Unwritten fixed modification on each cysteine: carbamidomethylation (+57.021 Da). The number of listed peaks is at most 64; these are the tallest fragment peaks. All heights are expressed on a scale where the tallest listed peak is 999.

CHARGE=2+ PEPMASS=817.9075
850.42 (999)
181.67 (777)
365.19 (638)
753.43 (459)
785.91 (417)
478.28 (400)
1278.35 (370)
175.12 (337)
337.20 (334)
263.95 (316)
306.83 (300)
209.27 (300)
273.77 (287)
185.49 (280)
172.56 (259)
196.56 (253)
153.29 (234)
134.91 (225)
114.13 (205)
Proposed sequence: IGGHLKDPVDSHM[Oxidation]GR (toss-up)
Assignments: 175.12 is y1, 337.20 is a4, 365.19 is b4, 478.28 is b5, 850.42 is y8-CH4SO

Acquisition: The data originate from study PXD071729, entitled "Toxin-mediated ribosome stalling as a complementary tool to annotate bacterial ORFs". Derived from Mycobacterium tuberculosis H37Rv. Proteolysis was carried out with trypsin. Acquisition instrument: Orbitrap Eclipse.